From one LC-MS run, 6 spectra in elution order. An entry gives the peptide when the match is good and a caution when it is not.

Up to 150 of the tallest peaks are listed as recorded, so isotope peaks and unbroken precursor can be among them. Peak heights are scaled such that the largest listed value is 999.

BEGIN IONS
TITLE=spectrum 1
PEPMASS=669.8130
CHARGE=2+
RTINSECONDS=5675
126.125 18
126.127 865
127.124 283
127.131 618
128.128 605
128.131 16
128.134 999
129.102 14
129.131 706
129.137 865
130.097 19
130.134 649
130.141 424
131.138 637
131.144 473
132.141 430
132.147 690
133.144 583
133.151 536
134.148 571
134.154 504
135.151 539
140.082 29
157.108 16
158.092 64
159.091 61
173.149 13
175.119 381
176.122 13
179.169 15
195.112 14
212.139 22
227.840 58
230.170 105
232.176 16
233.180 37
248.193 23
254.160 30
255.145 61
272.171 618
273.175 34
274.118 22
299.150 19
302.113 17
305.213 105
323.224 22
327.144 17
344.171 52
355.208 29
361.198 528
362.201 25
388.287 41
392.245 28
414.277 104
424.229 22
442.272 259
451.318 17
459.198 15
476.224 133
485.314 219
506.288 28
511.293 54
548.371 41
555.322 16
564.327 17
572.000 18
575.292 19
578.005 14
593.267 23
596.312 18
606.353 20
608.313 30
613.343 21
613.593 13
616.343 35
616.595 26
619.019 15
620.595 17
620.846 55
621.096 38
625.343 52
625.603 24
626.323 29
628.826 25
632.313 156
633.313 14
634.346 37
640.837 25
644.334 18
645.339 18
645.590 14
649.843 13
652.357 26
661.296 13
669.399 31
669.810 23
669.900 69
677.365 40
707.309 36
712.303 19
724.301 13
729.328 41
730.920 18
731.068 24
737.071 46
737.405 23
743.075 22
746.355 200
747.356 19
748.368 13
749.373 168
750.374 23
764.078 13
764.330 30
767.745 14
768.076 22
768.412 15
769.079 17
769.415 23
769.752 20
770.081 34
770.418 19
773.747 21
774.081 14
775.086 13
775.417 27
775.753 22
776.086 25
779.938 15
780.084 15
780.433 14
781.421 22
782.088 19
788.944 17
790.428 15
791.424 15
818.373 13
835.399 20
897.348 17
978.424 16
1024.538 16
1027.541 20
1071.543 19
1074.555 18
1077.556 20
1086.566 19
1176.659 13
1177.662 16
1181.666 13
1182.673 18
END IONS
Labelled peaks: 126.125 -> reporter ion; 126.127 -> reporter ion; 127.124 -> reporter ion; 127.131 -> reporter ion; 128.128 -> reporter ion; 128.131 -> reporter ion; 128.134 -> reporter ion; 129.131 -> reporter ion; 129.137 -> reporter ion; 130.134 -> reporter ion; 130.141 -> reporter ion; 131.138 -> reporter ion; 131.144 -> reporter ion; 132.141 -> reporter ion; 132.147 -> reporter ion; 133.144 -> reporter ion; 133.151 -> reporter ion; 134.148 -> reporter ion; 134.154 -> reporter ion; 135.151 -> reporter ion; 157.108 -> y1-18; 158.092 -> y1-17; 159.091 -> immonium W; 175.119 -> y1; 176.122 -> y1+i; 274.118 -> internal DW-28; 302.113 -> internal DW; 305.213 -> whole tag; 344.171 -> y2-17; 361.198 -> y2; 362.201 -> y2+i; 414.277 -> a1; 442.272 -> b1; 459.198 -> y3-17; 476.224 -> y3; 575.292 -> y4; 593.267 -> b2; 632.313 -> y5; 633.313 -> y5+i; 661.296 -> parent-17(2+); 669.810 -> parent(2+); 707.309 -> b3; 729.328 -> y6-17; 746.355 -> y6; 747.356 -> y6+i; 764.330 -> b4; 897.348 -> y7; 978.424 -> b6
Match: [+304.2071]-HC[+47.9847]NGVDWR
How sure: very likely, 90%
Protein: Eukaryotic translation initiation factor 3 subunit D (EIF3D, O15371)
Observed mass: 1337.611 Da

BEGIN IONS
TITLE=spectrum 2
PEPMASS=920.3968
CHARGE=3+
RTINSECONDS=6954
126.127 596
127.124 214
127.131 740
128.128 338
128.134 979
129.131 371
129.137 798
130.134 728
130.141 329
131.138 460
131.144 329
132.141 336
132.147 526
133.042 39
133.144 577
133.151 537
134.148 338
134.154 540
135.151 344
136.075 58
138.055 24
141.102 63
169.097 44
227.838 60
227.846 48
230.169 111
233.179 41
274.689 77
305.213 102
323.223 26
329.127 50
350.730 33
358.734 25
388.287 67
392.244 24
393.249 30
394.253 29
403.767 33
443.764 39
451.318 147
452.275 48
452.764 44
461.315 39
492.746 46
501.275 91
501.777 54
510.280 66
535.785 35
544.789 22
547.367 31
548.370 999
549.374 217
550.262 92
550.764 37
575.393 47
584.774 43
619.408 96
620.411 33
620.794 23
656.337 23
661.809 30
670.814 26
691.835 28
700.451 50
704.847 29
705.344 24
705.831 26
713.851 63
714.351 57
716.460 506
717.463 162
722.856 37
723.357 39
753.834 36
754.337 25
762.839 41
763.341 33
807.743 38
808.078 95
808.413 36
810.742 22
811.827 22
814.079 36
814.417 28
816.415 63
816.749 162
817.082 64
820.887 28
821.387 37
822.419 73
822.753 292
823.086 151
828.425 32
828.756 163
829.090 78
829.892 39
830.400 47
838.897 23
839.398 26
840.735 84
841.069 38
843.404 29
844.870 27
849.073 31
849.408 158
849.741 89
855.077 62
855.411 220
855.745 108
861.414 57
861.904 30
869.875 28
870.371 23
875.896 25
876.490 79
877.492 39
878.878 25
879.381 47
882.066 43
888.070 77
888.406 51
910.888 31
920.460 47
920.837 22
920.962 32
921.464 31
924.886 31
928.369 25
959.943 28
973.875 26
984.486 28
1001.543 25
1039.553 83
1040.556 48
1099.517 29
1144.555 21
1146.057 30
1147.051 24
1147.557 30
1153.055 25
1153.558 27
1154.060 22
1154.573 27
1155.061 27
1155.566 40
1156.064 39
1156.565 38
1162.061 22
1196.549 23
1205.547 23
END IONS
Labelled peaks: 126.127 -> reporter ion; 127.124 -> reporter ion; 127.131 -> reporter ion; 128.128 -> reporter ion; 128.134 -> reporter ion; 129.131 -> reporter ion; 129.137 -> reporter ion; 130.134 -> reporter ion; 130.141 -> reporter ion; 131.138 -> reporter ion; 131.144 -> reporter ion; 132.141 -> reporter ion; 132.147 -> reporter ion; 133.042 -> immonium C(cam); 133.144 -> reporter ion; 133.151 -> reporter ion; 134.148 -> reporter ion; 134.154 -> reporter ion; 135.151 -> reporter ion; 136.075 -> immonium Y; 141.102 -> internal PA-28; 169.097 -> internal PA; 274.689 -> y2(2+); 305.213 -> whole tag; 329.127 -> internal C[+57.0215]PA; 350.730 -> b3-98(2+); 358.734 -> y4(2+); 443.764 -> b5-98(2+); 451.318 -> y1; 461.315 -> b1; 492.746 -> b5(2+); 501.275 -> b6-98(2+); 501.777 -> b6-98(2+)+i; 548.370 -> y2; 549.374 -> y2+i; 550.262 -> b6(2+); 550.764 -> b6(2+)+i; 584.774 -> b7-98(2+); 619.408 -> y3; 620.411 -> y3+i; 670.814 -> b9-98(2+); 700.451 -> b3-98; 716.460 -> y4; 717.463 -> y4+i; 811.827 -> b11-98(2+); 876.490 -> y5; 877.492 -> y5+i; 984.486 -> b5; 1001.543 -> b6-98; 1039.553 -> y6; 1040.556 -> y6+i; 1099.517 -> b6
Match: [+304.2071]-RRT[+79.9663]ADDS[+79.9663]ATS[+79.9663]DYC[+57.0215]PAPK[+304.2071]
How sure: very likely, 85%
Alternatives: [+304.2071]-RRT[+79.9663]ADDSAT[+79.9663]S[+79.9663]DYC[+57.0215]PAPK[+304.2071] - long shot, 10%; [+304.2071]-RRT[+79.9663]ADDS[+79.9663]AT[+79.9663]SDYC[+57.0215]PAPK[+304.2071] - long shot, 5%
The peaks do not settle the modification site.
Protein: DNA (cytosine-5)-methyltransferase 3B (DNMT3B, Q9UBC3)
Observed mass: 2758.169 Da

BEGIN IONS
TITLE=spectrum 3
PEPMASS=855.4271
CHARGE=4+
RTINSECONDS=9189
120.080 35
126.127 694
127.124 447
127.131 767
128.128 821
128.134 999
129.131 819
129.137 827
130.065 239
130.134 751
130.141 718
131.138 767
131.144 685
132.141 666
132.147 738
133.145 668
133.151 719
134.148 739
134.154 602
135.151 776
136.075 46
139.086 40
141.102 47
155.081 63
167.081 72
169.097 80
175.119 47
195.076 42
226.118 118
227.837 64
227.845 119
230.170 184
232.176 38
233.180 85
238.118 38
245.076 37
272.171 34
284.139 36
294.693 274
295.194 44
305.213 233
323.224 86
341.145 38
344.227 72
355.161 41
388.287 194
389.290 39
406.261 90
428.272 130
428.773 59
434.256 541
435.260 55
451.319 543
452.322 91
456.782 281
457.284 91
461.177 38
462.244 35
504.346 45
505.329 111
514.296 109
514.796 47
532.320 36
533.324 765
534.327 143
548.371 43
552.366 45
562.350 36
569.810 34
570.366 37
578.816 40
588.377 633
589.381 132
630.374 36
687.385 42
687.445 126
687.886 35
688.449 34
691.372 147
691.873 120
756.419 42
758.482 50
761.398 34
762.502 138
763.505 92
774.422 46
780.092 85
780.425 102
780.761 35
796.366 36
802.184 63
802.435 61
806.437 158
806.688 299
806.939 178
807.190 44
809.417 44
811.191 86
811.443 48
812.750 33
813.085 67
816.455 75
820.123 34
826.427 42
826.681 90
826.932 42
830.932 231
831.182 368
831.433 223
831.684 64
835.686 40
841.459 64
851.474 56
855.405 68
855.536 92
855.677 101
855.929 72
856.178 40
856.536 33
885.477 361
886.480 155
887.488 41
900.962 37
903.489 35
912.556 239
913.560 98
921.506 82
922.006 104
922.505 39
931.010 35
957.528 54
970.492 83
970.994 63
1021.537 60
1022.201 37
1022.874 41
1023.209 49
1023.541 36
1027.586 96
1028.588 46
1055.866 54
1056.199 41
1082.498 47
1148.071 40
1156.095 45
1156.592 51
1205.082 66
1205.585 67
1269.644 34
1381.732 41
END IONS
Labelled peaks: 126.127 -> reporter ion; 127.124 -> reporter ion; 127.131 -> reporter ion; 128.128 -> reporter ion; 128.134 -> reporter ion; 129.131 -> reporter ion; 129.137 -> reporter ion; 130.134 -> reporter ion; 130.141 -> reporter ion; 131.138 -> reporter ion; 131.144 -> reporter ion; 132.141 -> reporter ion; 132.147 -> reporter ion; 133.145 -> reporter ion; 133.151 -> reporter ion; 134.148 -> reporter ion; 134.154 -> reporter ion; 135.151 -> reporter ion; 141.102 -> internal PA-28; 155.081 -> internal GP; 169.097 -> internal PA; 226.118 -> internal PQ; 245.076 -> internal EN[+0.9840]; 284.139 -> internal PW; 294.693 -> y2(2+); 295.194 -> y2(2+)+i; 305.213 -> whole tag; 341.145 -> internal N[+0.9840]GPA; 344.227 -> y3(2+); 355.161 -> internal PQE; 406.261 -> a1; 428.272 -> y5(2+); 428.773 -> y5(2+)+i; 434.256 -> b1; 435.260 -> b1+i; 451.319 -> y1; 452.322 -> y1+i; 456.782 -> y6(2+); 457.284 -> y6(2+)+i; 504.346 -> internal K[+304.2071]A; 505.329 -> a2; 514.296 -> y7(2+); 514.796 -> y7(2+)+i; 533.324 -> b2; 534.327 -> b2+i; 562.350 -> internal EK[+304.2071]; 569.810 -> y8-18(2+); 570.366 -> y2-18; 578.816 -> y8(2+); 588.377 -> y2; 589.381 -> y2+i; 630.374 -> b3; 687.445 -> y3; 688.449 -> y3+i; 691.372 -> y10(2+); 691.873 -> y10(2+)+i; 758.482 -> y4; 761.398 -> y12-98(2+); 816.455 -> b4; 830.932 -> parent-98(4+); 831.182 -> parent-98(4+)+i; 831.433 -> parent-98(4+)+2i; 831.684 -> parent-98(4+)+3i; 851.474 -> b10-98(2+); 885.477 -> b5-18; 886.480 -> b5-18+i; 887.488 -> b5-18+2i; 903.489 -> b5; 912.556 -> y6; 913.560 -> y6+i; 970.492 -> b12-98(2+); 970.994 -> b12-98(2+)+i; 1027.586 -> y7; 1028.588 -> y7+i; 1205.082 -> b16-98(2+); 1205.585 -> b16-98(2+)+i; 1269.644 -> b9-98; 1381.732 -> y10
Match: [+304.2071]-EVPWSPS[+79.9663]AEK[+304.2071]AS[+79.9663]PQEN[+0.9840]GPAVHK[+304.2071]
How sure: very likely, 90%
Protein: Protein PRRC2B (PRRC2B, Q5JSZ5)
Observed mass: 3417.679 Da

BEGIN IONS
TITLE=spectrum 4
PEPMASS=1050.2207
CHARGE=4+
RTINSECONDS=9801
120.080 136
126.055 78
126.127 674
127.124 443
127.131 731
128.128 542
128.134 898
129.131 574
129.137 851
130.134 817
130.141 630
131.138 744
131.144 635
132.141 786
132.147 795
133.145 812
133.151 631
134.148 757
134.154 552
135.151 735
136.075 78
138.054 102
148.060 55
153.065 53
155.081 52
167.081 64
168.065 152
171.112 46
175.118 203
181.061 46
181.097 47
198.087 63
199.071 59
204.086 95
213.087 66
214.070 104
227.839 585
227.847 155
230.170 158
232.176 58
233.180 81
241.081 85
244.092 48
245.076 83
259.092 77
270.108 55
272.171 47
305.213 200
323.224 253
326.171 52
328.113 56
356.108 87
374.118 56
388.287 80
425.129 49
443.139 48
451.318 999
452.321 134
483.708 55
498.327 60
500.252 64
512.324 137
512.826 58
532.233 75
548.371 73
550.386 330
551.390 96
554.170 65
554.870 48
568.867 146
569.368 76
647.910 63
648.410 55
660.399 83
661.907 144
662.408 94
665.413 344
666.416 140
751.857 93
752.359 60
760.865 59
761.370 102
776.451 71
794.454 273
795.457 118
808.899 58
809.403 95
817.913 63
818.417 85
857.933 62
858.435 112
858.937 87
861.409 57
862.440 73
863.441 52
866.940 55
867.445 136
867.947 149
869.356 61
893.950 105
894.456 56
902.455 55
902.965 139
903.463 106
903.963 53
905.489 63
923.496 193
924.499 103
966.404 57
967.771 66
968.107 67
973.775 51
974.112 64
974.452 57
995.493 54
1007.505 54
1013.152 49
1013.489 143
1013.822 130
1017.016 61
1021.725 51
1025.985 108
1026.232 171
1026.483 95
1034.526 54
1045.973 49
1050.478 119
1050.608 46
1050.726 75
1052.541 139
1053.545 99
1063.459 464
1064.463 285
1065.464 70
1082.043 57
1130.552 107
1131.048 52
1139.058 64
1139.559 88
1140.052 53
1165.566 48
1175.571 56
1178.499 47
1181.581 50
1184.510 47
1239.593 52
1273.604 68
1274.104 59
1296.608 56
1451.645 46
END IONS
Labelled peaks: 120.080 -> immonium F; 126.127 -> reporter ion; 127.124 -> reporter ion; 127.131 -> reporter ion; 128.128 -> reporter ion; 128.134 -> reporter ion; 129.131 -> reporter ion; 129.137 -> reporter ion; 130.134 -> reporter ion; 130.141 -> reporter ion; 131.138 -> reporter ion; 131.144 -> reporter ion; 132.141 -> reporter ion; 132.147 -> reporter ion; 133.145 -> reporter ion; 133.151 -> reporter ion; 134.148 -> reporter ion; 134.154 -> reporter ion; 135.151 -> reporter ion; 136.075 -> immonium Y; 175.118 -> y1; 181.097 -> y3(2+); 305.213 -> whole tag; 483.708 -> y9(2+); 512.324 -> b4(2+); 512.826 -> b4(2+)+i; 532.233 -> y10(2+); 568.867 -> b5(2+); 569.368 -> b5(2+)+i; 661.907 -> b6(2+); 662.408 -> b6(2+)+i; 869.356 -> y8; 966.404 -> y9; 1063.459 -> y10; 1064.463 -> y10+i; 1065.464 -> y10+2i
Match: [+304.2071]-K[+304.2071]TGQIWPNDGEGAFHGDADGSFGT[+79.9663]PPGYGC[+57.0215]AADR as its M+1 isotope
How sure: long shot, 30%
Alternatives: [+304.2071]-K[+304.2071]TGQIWPN[+0.9840]DGEGAFHGDADGS[+79.9663]FGTPPGYGC[+57.0215]AADR - long shot, 20%; [+304.2071]-K[+304.2071]TGQIWPNDGEGAFHGDADGS[+79.9663]FGTPPGYGC[+57.0215]AADR as its M+1 isotope - long shot, 10%
Observed mass: 4196.854 Da (M+1 peak)

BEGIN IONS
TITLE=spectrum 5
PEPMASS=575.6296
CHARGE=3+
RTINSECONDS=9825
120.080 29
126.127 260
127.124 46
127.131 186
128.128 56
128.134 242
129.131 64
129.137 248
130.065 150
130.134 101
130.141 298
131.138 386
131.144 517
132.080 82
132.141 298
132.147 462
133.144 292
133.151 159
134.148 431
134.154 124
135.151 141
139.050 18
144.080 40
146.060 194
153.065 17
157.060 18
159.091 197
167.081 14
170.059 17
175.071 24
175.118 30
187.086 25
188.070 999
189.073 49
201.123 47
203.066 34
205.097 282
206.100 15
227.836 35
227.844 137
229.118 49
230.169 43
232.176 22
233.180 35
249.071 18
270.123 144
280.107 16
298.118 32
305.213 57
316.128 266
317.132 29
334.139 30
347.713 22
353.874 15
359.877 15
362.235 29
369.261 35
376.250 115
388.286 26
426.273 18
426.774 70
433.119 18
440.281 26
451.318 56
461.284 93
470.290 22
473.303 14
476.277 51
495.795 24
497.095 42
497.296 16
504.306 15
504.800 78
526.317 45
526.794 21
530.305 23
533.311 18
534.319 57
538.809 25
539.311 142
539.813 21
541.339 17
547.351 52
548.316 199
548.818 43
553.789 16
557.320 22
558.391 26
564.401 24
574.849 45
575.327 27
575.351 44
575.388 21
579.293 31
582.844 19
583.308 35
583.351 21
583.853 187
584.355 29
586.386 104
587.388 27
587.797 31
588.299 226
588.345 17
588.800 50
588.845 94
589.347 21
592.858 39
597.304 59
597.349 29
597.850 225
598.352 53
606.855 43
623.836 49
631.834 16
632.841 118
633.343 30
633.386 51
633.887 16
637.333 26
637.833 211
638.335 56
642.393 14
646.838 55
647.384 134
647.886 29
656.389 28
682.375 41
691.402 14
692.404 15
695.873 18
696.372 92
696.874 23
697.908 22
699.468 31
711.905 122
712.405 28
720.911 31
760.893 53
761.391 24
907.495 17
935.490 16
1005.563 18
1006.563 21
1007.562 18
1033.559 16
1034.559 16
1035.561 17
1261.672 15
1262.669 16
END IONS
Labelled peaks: 126.127 -> reporter ion; 127.124 -> reporter ion; 127.131 -> reporter ion; 128.128 -> reporter ion; 128.134 -> reporter ion; 129.131 -> reporter ion; 129.137 -> reporter ion; 130.134 -> reporter ion; 130.141 -> reporter ion; 131.138 -> reporter ion; 131.144 -> reporter ion; 132.141 -> reporter ion; 132.147 -> reporter ion; 133.144 -> reporter ion; 133.151 -> reporter ion; 134.148 -> reporter ion; 134.154 -> reporter ion; 135.151 -> reporter ion; 159.091 -> immonium W; 187.086 -> y1-18; 205.097 -> y1; 206.100 -> y1+i; 305.213 -> whole tag; 316.128 -> y2-18; 317.132 -> y2-18+i; 334.139 -> y2; 369.261 -> b1(2+); 426.774 -> b2(2+); 461.284 -> b3-98(2+); 504.800 -> b4-98(2+); 548.316 -> b5-98(2+); 548.818 -> b5-98(2+)+i; 553.789 -> b4(2+); 588.299 -> b5-18(2+); 588.800 -> b5-18(2+)+i; 597.304 -> b5(2+); 597.850 -> b6-98(2+); 598.352 -> b6-98(2+)+i; 637.833 -> b6-18(2+); 638.335 -> b6-18(2+)+i; 646.838 -> b6(2+); 647.384 -> b7-98(2+); 647.886 -> b7-98(2+)+i; 696.372 -> b7(2+); 696.874 -> b7(2+)+i; 711.905 -> b8-98(2+); 712.405 -> b8-98(2+)+i; 760.893 -> b8(2+); 761.391 -> b8(2+)+i
Match: [+304.2071]-K[+304.2071]DS[+79.9663]SSVVEW
How sure: likely, 65%
Alternatives: [+304.2071]-K[+304.2071]DSS[+79.9663]SVVEW - long shot, 30%
The peaks do not settle the modification site.
Protein: TBC1 domain family member 15 (TBC1D15, Q8TC07)
Observed mass: 1723.867 Da

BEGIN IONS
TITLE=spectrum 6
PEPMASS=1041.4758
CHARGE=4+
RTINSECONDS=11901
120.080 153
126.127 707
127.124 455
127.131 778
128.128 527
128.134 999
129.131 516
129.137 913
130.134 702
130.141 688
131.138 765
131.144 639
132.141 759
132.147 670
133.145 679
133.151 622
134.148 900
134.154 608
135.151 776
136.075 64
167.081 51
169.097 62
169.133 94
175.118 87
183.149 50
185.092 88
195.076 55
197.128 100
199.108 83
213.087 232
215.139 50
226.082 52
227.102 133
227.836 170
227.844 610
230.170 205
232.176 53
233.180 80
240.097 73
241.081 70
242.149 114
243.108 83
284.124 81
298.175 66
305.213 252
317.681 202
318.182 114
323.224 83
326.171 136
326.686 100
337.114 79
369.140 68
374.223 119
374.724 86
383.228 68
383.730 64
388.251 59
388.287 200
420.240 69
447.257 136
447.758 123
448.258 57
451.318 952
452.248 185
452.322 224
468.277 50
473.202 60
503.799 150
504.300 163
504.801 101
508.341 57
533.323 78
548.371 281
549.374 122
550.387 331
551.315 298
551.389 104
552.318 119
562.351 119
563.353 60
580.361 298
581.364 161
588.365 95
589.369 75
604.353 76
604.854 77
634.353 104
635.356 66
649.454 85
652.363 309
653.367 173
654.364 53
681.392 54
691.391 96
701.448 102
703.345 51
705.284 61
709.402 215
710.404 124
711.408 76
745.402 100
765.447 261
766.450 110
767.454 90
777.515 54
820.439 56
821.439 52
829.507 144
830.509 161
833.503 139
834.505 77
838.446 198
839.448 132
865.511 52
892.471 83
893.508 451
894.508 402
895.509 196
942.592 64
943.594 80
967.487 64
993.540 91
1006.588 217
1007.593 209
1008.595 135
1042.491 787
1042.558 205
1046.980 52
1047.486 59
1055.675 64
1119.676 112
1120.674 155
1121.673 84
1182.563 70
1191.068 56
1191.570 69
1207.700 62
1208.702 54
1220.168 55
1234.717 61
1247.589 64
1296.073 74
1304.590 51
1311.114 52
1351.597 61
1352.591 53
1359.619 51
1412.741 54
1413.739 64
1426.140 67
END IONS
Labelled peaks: 126.127 -> reporter ion; 127.124 -> reporter ion; 127.131 -> reporter ion; 128.128 -> reporter ion; 128.134 -> reporter ion; 129.131 -> reporter ion; 129.137 -> reporter ion; 130.134 -> reporter ion; 130.141 -> reporter ion; 131.138 -> reporter ion; 131.144 -> reporter ion; 132.141 -> reporter ion; 132.147 -> reporter ion; 133.145 -> reporter ion; 133.151 -> reporter ion; 134.148 -> reporter ion; 134.154 -> reporter ion; 135.151 -> reporter ion; 305.213 -> whole tag; 451.318 -> y1; 452.248 -> b1; 452.322 -> y1+i; 551.315 -> b2; 552.318 -> b2+i; 562.351 -> y2-18; 563.353 -> y2-18+i; 580.361 -> y2; 581.364 -> y2+i; 588.365 -> b3-64; 589.369 -> b3-64+i; 634.353 -> b3-18; 635.356 -> b3-18+i; 652.363 -> b3; 653.367 -> b3+i; 654.364 -> b3+2i; 691.391 -> y3-18; 701.448 -> b4-64; 709.402 -> y3; 710.404 -> y3+i; 711.408 -> y3+2i; 765.447 -> b4; 766.450 -> b4+i; 767.454 -> b4+2i; 820.439 -> y4-18; 821.439 -> y4-18+i; 829.507 -> b5-64; 838.446 -> y4; 839.448 -> y4+i; 865.511 -> a5; 893.508 -> b5; 894.508 -> b5+i; 895.509 -> b5+2i; 942.592 -> b6-64; 967.487 -> y5; 1006.588 -> b6; 1007.593 -> b6+i; 1008.595 -> b6+2i; 1055.675 -> b7-64; 1119.676 -> b7; 1120.674 -> b7+i; 1121.673 -> b7+2i
Match: [+304.2071]-M[+15.9949]VTLQLLNQQEQEK[+304.2071]EES[+79.9663]S[+79.9663]S[+79.9663]EEEEEK[+304.2071]
How sure: very likely, 90%
Protein: FK506-binding protein 15 (FKBP15, Q5T1M5)
Observed mass: 4161.874 Da

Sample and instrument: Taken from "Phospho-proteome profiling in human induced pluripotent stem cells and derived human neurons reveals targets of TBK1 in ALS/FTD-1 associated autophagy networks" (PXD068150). Biological source: Homo sapiens. Recorded for this sample: method: TMTpro 18-plex, Orbitrap HCD MS2. Proteolytic enzyme: trypsin. Fragmentation was carried out by HCD.